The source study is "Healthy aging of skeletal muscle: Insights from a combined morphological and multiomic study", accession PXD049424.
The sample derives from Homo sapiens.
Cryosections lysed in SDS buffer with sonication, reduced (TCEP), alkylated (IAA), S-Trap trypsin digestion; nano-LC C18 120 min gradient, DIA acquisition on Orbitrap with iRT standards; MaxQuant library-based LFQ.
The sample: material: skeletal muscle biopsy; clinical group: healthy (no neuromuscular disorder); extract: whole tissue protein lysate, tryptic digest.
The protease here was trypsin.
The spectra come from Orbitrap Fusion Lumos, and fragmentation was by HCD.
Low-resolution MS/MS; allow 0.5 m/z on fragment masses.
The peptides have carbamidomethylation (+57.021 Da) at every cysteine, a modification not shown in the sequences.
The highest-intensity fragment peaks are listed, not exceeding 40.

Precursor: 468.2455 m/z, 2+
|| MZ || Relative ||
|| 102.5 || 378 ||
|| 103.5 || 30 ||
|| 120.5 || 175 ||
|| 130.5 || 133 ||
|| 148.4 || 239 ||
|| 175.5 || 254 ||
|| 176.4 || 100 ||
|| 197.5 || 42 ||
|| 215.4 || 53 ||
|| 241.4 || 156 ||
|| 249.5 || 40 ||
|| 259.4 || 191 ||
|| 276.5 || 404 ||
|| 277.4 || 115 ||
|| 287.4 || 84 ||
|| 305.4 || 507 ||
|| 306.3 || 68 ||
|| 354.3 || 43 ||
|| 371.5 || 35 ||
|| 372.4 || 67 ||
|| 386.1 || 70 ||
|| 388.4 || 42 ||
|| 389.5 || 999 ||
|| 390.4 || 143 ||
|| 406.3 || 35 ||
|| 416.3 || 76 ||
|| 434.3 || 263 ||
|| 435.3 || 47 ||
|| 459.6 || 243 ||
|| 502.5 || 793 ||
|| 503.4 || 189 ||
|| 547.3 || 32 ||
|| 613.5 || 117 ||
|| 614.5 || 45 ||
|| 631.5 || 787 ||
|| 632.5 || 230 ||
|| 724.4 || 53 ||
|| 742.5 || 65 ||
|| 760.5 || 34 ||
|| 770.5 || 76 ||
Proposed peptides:
  [+27.9949]-FEEILTR, 85%
  something unlisted, 15%
Mods: formylation on the N-terminus; Precursor mass error: +0.5 ppm; Intensity explained: 80%; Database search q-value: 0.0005; From protein: Creatine kinase M-type (CKM, P06732); Protein positions: 308-314; Measured neutral mass: 934.476 Da
Ion assignments:
m/z 120.5: F immonium
m/z 148.4: a1
m/z 175.5: y1
m/z 259.4: y2-NH3
m/z 276.5: y2
m/z 287.4: b2-H2O
m/z 305.4: b2
m/z 371.5: y3-H2O
m/z 389.5: y3
m/z 390.4: y3 isotope
m/z 406.3: a3
m/z 416.3: b3-H2O
m/z 434.3: b3
m/z 435.3: b3 isotope
m/z 459.6: parent-H2O²⁺
m/z 502.5: y4
m/z 503.4: y4 isotope
m/z 547.3: b4
m/z 613.5: y5-H2O
m/z 631.5: y5
m/z 632.5: y5 isotope
m/z 742.5: y6-H2O
m/z 760.5: y6